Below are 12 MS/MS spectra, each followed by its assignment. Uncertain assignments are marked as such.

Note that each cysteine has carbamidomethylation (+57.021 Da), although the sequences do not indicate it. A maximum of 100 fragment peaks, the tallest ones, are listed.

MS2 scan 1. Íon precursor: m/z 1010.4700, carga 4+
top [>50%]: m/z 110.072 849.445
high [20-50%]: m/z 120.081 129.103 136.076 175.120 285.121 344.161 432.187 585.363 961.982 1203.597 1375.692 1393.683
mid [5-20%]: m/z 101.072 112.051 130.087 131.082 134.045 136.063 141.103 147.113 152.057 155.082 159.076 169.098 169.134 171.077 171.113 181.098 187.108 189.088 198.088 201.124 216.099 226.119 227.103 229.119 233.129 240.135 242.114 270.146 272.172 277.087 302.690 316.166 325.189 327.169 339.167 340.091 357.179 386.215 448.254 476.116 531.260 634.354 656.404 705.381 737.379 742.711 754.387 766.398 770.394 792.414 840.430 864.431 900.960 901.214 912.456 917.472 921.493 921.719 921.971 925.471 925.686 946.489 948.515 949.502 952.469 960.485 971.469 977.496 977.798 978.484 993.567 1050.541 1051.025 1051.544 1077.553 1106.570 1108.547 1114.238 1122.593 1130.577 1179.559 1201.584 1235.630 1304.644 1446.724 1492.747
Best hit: SAT(ph)PYGQNHAGSAIPRPVLETQHAATGS(ph)EVGSASVSVSR selected as M+2
Certainty: toss-up, 60%
Not ruled out: S(ph)ATPYGQNHAGSAIPRPVLETQHAATGS(ph)EVGSASVSVSR selected as M+2 [long shot, 10%]; SAT(ph)PYGQNHAGSAIPRPVLETQHAAT(ph)GSEVGSASVSVSR selected as M+2 [long shot, 5%]; SATPYGQNHAGS(ph)AIPRPVLETQHAATGS(ph)EVGSASVSVSR selected as M+2 [long shot, 5%]
Ions assigned for the leading candidate: 175.12 (y1); 448.25 (y4); 634.35 (y6); 705.38 (y7); 792.41 (y8); 849.45 (y9); 948.52 (y10); 1077.55 (y11); 1393.68 (y27^2); 977.50 (y29^3); 159.08 (b2); 340.09 (b3); 1203.60 (y13-H3PO4); 1304.64 (y14-H3PO4); 1375.69 (y15-H3PO4); 1446.72 (y16-H3PO4); 971.47 (y20-H3PO4^2); 1492.75 (y30-NH3^2); 242.11 (b3-H3PO4); 339.17 (b4-H3PO4); 131.08 (a2); 198.09 (int(AGS-H2O)); 216.10 (int(AGS)); 101.07 (Q immonium); 110.07 (H immonium); 136.08 (Y immonium)

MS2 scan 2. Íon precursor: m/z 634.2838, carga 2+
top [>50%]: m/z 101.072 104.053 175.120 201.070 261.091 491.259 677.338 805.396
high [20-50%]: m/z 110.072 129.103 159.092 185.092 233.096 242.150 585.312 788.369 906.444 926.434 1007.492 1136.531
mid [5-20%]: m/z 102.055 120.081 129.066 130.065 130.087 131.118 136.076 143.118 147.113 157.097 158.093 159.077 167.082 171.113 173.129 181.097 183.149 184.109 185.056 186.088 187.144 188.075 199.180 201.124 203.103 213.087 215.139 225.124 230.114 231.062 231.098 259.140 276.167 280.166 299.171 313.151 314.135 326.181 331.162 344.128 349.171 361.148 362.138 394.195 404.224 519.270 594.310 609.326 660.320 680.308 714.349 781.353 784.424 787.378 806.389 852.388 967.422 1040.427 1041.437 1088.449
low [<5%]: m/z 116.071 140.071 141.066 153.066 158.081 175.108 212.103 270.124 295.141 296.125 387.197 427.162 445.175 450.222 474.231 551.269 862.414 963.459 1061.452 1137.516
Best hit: no confident match

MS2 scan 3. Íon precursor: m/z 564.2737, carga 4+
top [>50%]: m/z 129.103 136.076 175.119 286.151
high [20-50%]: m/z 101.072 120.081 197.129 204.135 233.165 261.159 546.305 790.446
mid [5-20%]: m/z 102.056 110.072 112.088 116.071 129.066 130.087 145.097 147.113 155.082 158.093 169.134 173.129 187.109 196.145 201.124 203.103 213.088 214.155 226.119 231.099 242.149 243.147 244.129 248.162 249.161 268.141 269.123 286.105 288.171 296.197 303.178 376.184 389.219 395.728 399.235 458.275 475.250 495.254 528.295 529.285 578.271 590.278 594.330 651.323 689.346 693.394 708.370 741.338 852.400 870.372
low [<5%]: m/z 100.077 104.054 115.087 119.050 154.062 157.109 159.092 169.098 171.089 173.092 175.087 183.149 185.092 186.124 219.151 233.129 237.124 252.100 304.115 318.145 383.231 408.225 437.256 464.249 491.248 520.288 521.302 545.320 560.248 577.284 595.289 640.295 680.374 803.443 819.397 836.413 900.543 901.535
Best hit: QLTEADKEQMDKFVDVGDGK selected as M+1
Certainty: very likely, 90%
Chemical formula: C95H153N25O36S | Calculated monoisotopic mass: 2252.0631 Da | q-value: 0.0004
Ions assigned: 147.11 (y1); 204.14 (y2); 376.18 (y4); 475.25 (y5); 590.28 (y6); 689.35 (y7); 836.41 (y8); 242.15 (b2); 129.10 (y1-H2O); 130.09 (y1-NH3); 186.12 (y2-H2O); 187.11 (y2-NH3); 819.40 (y8-NH3); 640.30 (b6-H2O); 101.07 (a1); 214.16 (a2); 102.06 (E immonium); 104.05 (M immonium); 120.08 (F immonium)

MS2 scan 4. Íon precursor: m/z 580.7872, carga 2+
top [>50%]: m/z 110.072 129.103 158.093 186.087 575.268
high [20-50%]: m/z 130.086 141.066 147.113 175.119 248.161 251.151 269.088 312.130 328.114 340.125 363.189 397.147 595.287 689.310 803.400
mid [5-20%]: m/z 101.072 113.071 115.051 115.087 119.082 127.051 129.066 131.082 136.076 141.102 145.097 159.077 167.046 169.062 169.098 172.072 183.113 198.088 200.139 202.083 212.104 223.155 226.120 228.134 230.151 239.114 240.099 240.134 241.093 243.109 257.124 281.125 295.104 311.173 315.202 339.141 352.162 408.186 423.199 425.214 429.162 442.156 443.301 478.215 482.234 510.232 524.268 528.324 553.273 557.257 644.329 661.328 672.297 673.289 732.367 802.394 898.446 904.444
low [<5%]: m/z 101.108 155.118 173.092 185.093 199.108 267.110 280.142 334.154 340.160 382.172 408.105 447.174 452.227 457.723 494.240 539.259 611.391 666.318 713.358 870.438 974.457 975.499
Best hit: NAATAAHE(me)AYK
Certainty: very likely, 85%
Chemical formula: C50H77N15O17 | Calculated monoisotopic mass: 1159.5622 Da | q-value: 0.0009
Ions assigned: 147.11 (y1); 524.27 (y4); 661.33 (y5); 732.37 (y6); 803.40 (y7); 904.44 (y8); 975.50 (y9); 186.09 (b2); 257.12 (b3); 129.10 (y1-H2O); 130.09 (y1-NH3); 169.06 (b2-NH3); 239.11 (b3-H2O); 240.10 (b3-NH3); 340.16 (b4-H2O); 482.23 (b6-H2O); 382.17 (b8-NH3^2); 158.09 (a2); 280.14 (int(AAH)); 352.16 (int(AHE(me))); 423.20 (int(AAHE(me))); 101.11 (K immonium); 110.07 (H immonium); 136.08 (Y immonium)

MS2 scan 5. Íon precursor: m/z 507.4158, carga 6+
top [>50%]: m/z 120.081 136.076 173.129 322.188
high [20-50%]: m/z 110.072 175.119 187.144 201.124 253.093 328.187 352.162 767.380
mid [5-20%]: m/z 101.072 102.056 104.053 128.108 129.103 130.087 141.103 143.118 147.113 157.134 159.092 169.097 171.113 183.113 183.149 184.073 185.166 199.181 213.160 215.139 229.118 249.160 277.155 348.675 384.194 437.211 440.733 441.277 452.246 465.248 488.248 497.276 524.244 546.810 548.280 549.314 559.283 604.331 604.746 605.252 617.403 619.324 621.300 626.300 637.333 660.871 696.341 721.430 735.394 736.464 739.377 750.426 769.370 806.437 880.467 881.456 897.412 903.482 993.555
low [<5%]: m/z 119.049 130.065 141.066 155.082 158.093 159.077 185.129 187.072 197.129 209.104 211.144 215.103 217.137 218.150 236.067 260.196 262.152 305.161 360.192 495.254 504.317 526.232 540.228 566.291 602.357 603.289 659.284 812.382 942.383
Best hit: DHVITALVTLGEGYHNFHHEFPSDFR selected as M+1
Certainty: very likely, 90%
Not ruled out: DHVITALVTLGEGYHN(deam)FHHEFPSDFR [long shot, 5%]
Chemical formula: C139H196N38O40 | Calculated monoisotopic mass: 3037.4471 Da | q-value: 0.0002
Ions assigned for the leading candidate: 175.12 (y1); 322.19 (y2); 437.21 (y3); 524.24 (y4); 621.30 (y5); 897.41 (y7); 659.28 (y16^3); 253.09 (b2); 352.16 (b3); 465.25 (b4); 566.29 (b5); 637.33 (b6); 750.43 (b7); 735.39 (b14^2); 158.09 (y1-NH3); 305.16 (y2-NH3); 603.29 (y5-H2O); 548.28 (b5-H2O); 619.32 (b6-H2O); 102.06 (E immonium); 110.07 (H immonium); 120.08 (F immonium); 136.08 (Y immonium)

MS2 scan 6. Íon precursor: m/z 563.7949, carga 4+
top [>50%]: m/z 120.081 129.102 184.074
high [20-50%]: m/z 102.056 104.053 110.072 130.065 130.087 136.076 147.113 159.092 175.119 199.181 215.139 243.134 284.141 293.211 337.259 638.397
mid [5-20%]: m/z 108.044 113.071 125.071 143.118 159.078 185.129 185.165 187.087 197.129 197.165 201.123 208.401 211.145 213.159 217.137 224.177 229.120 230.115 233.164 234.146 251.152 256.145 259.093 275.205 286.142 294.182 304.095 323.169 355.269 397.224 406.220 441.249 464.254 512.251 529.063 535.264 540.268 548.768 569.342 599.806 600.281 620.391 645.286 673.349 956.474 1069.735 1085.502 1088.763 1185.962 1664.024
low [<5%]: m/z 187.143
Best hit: KLLPWLDGMLEE(me)DEKFFK
Certainty: long shot, 35%
Not ruled out: KLLPWLDGMLEEDE(me)KFFK [long shot, 35%]; KLLPWLDGMLEED(me)EKFFK [long shot, 15%]
Ions assigned for the leading candidate: 147.11 (y1); 294.18 (y2); 441.25 (y3); 569.34 (y4); 956.47 (y7); 1085.50 (y8); 599.81 (y9^2); 355.27 (b3); 638.40 (b5); 129.10 (y1-H2O); 130.09 (y1-NH3); 224.18 (b2-H2O); 337.26 (b3-H2O); 620.39 (b5-H2O); 286.14 (int(LDG)); 304.10 (int(DGM)); 397.22 (int(LPW)); 512.25 (int(PWLD)); 102.06 (E immonium); 104.05 (M immonium); 120.08 (F immonium); 159.09 (W immonium)

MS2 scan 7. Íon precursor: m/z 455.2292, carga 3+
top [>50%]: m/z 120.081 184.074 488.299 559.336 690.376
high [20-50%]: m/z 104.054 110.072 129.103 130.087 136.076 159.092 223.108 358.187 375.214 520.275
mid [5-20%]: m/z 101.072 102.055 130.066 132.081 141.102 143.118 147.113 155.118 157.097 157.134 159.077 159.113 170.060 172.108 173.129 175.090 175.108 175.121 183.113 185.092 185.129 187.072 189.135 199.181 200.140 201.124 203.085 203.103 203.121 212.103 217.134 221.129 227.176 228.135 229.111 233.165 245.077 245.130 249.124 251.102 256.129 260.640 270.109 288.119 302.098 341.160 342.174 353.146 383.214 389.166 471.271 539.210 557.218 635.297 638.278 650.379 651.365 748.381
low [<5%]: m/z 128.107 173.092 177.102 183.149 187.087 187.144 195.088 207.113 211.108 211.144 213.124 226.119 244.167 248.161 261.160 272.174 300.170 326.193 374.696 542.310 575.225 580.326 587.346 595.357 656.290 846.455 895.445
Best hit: TTADEGVMALWR(me)
Certainty: very likely, 90%
Chemical formula: C59H94N16O19S | Calculated monoisotopic mass: 1362.6602 Da | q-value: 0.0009
Ions assigned: 189.14 (y1); 375.21 (y2); 488.30 (y3); 559.34 (y4); 690.38 (y5); 203.10 (b2); 389.17 (b4); 575.23 (b6); 172.11 (y1-NH3); 358.19 (y2-NH3); 471.27 (y3-NH3); 542.31 (y4-NH3); 185.09 (b2-H2O); 256.13 (b3-H2O); 557.22 (b6-H2O); 656.29 (b7-H2O); 175.11 (a2); 270.11 (int(TAD-H2O)); 288.12 (int(TAD)); 302.10 (int(DEG)); 102.06 (E immonium); 104.05 (M immonium); 159.09 (W immonium)

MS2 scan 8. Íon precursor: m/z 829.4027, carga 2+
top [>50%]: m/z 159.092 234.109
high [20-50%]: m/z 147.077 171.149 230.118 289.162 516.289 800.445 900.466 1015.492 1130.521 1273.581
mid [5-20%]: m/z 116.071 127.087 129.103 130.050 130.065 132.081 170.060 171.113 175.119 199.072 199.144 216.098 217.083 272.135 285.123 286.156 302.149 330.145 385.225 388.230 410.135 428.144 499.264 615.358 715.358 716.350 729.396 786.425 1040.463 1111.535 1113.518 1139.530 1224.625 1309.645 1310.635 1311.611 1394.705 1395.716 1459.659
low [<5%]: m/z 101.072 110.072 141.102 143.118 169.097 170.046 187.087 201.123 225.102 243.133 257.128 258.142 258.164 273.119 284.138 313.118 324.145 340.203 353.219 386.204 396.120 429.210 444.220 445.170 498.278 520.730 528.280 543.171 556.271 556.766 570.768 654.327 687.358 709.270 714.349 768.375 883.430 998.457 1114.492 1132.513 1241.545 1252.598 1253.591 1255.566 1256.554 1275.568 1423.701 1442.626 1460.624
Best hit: VVWE(me)DDNGNVQVNR
Certainty: very likely, 90%
Chemical formula: C70H108N22O25 | Calculated monoisotopic mass: 1656.7856 Da | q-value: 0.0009
Ions assigned: 175.12 (y1); 289.16 (y2); 388.23 (y3); 516.29 (y4); 615.36 (y5); 729.40 (y6); 786.43 (y7); 900.47 (y8); 1015.49 (y9); 1130.52 (y10); 1273.58 (y11); 1459.66 (y12); 199.14 (b2); 385.23 (b3); 528.28 (b4); 272.14 (y2-NH3); 498.28 (y4-H2O); 499.26 (y4-NH3); 883.43 (y8-NH3); 998.46 (y9-NH3); 1255.57 (y11-H2O); 1256.55 (y11-NH3); 1442.63 (y12-NH3); 171.15 (a2); 286.16 (int(VW)); 302.15 (int(WE(me)-CO)); 330.15 (int(WE(me))); 429.21 (int(VWE(me))); 445.17 (int(WE(me)D)); 101.07 (Q immonium); 159.09 (W immonium)

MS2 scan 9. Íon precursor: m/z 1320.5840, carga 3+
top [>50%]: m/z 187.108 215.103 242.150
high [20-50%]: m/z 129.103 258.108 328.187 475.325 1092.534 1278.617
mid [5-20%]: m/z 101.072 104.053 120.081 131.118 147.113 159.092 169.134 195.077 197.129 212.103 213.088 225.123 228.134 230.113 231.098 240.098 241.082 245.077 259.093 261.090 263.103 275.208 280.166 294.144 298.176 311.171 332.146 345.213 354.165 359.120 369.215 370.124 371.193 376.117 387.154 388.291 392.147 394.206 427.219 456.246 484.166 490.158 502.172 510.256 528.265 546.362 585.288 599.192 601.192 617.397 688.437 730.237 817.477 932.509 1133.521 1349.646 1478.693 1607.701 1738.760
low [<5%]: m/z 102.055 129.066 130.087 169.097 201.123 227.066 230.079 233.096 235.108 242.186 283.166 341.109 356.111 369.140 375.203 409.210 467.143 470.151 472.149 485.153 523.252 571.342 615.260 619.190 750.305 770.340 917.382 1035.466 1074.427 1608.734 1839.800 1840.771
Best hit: DVLQEEDNMEDFLNPVTETMEEAWCDEAAASLKK selected as M+2
Certainty: likely, 80%
Not ruled out: DVLQEEDNMEDFLN(deam)PVTETMEEAWCDEAAASLKK selected as M+1 [long shot, 10%]; DVLQEEDN(deam)MEDFLNPVTETMEEAWCDEAAASLKK selected as M+1 [long shot, 5%]
Ions assigned for the leading candidate: 147.11 (y1); 275.21 (y2); 388.29 (y3); 475.33 (y4); 546.36 (y5); 617.40 (y6); 688.44 (y7); 817.48 (y8); 932.51 (y9); 1092.53 (y10); 1278.62 (y11); 1349.65 (y12); 1478.69 (y13); 1738.76 (y15); 1035.47 (y18^2); 1133.52 (y20^2); 215.10 (b2); 328.19 (b3); 456.25 (b4); 585.29 (b5); 129.10 (y1-H2O); 130.09 (y1-NH3); 187.11 (a2); 169.13 (int(PV-CO)); 197.13 (int(PV)); 201.12 (int(VT)); 212.10 (int(NP)); 213.09 (int(TE-H2O)); 227.07 (int(ED-H2O)); 228.13 (int(LN)); 230.08 (int(DN)); 230.11 (int(AAS)); 231.10 (int(TE)); 233.10 (int(TM)); 235.11 (int(DF-CO)); 240.10 (int(QE-H2O)); 241.08 (int(EE-H2O)); 242.15 (int(LQ)); 242.19 (int(LK)); 245.08 (int(ED)); 258.11 (int(QE)); 259.09 (int(EE)); 261.09 (int(ME)); 263.10 (int(DF)); 280.17 (int(PVT-H2O)); 298.18 (int(PVT)); 311.17 (int(NPV)); 332.15 (int(TET)); 341.11 (int(EDN-H2O)); 359.12 (int(EDN)); 369.14 (int(QEE-H2O)); 371.19 (int(LQE)); 375.20 (int(FLN)); 376.12 (int(MED)); 387.15 (int(QEE)); 392.15 (int(EDF)); 427.22 (int(PVTE)); 490.16 (int(EDNM)); 528.27 (int(PVTET)); 101.07 (Q immonium); 102.06 (E immonium); 104.05 (M immonium); 120.08 (F immonium); 159.09 (W immonium)

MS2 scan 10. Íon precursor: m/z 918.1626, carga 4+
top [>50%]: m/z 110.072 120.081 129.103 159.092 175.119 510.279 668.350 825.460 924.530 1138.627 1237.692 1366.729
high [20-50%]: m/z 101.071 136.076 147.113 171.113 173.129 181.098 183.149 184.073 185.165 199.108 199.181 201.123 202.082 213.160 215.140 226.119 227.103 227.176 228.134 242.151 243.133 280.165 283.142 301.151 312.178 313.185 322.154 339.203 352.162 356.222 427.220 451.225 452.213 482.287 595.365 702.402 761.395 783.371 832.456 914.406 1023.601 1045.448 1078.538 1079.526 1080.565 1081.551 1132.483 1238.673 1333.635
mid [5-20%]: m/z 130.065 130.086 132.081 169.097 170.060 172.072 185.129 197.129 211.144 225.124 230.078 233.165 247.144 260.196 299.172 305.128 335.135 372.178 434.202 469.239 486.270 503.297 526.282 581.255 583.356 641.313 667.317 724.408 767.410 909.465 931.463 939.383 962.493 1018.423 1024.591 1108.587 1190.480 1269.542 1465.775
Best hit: WYDKPLQFIVNDN(deam)GTSGFMGEHSMMDGTPTHR
Certainty: likely, 65%
Not ruled out: WYDKPLQFIVN(deam)DNGTSGFMGEHSMMDGTPTHR [long shot, 15%]; WYDKPLQFIVNDNGTSGFMGEHSMMDGTPTHR selected as M+1 [long shot, 10%]
Ions assigned for the leading candidate: 175.12 (y1); 312.18 (y2); 510.28 (y4); 668.35 (y6); 783.37 (y7); 914.41 (y8); 1045.45 (y9); 1132.48 (y10); 1269.54 (y11); 939.38 (y17^2); 1018.42 (y19^2); 1190.48 (y22^2); 931.46 (b7); 1078.54 (b8); 322.15 (a2); 339.20 (int(PLQ)); 486.27 (int(PLQF)); 101.07 (Q immonium); 110.07 (H immonium); 120.08 (F immonium); 136.08 (Y immonium); 159.09 (W immonium)

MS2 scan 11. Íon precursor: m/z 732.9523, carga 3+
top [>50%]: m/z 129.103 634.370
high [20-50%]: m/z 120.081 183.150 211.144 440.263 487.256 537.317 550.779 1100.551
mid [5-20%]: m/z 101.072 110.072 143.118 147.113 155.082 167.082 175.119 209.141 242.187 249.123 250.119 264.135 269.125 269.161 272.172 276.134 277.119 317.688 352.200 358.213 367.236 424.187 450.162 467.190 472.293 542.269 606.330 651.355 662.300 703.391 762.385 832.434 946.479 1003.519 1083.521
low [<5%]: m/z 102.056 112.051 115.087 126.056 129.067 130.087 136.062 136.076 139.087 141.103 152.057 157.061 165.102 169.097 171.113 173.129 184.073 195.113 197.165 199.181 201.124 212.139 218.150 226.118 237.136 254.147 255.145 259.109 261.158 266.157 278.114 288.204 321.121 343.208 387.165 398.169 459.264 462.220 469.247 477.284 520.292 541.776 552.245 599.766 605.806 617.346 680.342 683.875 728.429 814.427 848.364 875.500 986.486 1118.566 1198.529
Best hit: KHHAESSSSS(ph)DDGEAEDEAK selected as M+1
Certainty: long shot, 20%
Not ruled out: KHHAESSSS(ph)SDDGEAEDEAK selected as M+1 [long shot, 15%]; KHHAES(ph)SSSSDDGEAEDEAK selected as M+1 [long shot, 15%]; KHHAESS(ph)SSSDDGEAEDEAK selected as M+1 [long shot, 15%]
Ions assigned for the leading candidate: 147.11 (y1); 218.15 (y2); 462.22 (y4); 662.30 (y6); 848.36 (y8); 129.10 (y1-H2O); 130.09 (y1-NH3); 201.12 (y2-NH3); 424.19 (b8-NH3^2); 102.06 (E immonium); 110.07 (H immonium)

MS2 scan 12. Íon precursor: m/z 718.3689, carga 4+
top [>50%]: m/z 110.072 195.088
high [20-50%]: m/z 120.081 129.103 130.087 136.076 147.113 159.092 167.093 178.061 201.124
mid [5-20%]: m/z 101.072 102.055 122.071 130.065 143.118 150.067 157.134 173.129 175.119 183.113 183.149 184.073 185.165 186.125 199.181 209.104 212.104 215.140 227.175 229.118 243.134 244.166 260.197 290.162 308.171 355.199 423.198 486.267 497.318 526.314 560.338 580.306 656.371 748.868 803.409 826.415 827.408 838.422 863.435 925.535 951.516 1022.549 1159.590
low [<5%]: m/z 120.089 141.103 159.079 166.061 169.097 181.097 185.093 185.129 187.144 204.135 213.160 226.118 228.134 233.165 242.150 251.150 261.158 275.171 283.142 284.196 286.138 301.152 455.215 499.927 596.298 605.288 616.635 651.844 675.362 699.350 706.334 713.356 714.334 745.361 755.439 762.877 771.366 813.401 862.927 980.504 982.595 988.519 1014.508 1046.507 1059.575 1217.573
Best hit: GHLDGFRVDKDGNIWHALYDGGSVIK selected as M+1
Certainty: near certain, 99%
Chemical formula: C129H193N37O38 | Calculated monoisotopic mass: 2868.4307 Da | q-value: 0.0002
Ions assigned: 147.11 (y1); 260.20 (y2); 560.34 (y6); 675.36 (y7); 838.42 (y8); 951.52 (y9); 1022.55 (y10); 1159.59 (y11); 580.31 (y11^2); 195.09 (b2); 308.17 (b3); 423.20 (b4); 212.10 (b4^2); 706.33 (b13^2); 762.88 (b14^2); 616.64 (b16^3); 129.10 (y1-H2O); 130.09 (y1-NH3); 215.14 (y4-NH3^2); 290.16 (b3-H2O); 167.09 (a2); 157.13 (int(AL-CO)); 185.13 (int(AL)); 185.17 (int(VI-CO)); 201.12 (int(LD-CO)); 209.10 (int(HA)); 213.16 (int(VI)); 228.13 (int(NI)); 229.12 (int(LD)); 251.15 (int(HL)); 286.14 (int(LDG)); 301.15 (int(KDG)); 110.07 (H immonium); 120.08 (F immonium); 136.08 (Y immonium); 159.09 (W immonium)

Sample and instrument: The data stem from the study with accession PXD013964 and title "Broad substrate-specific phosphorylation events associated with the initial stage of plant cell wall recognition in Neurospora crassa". The origin of the sample is Neurospora crassa. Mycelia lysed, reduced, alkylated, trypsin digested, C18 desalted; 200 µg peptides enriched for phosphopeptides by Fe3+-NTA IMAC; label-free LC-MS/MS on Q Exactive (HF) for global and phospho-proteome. Protease for the digest: trypsin.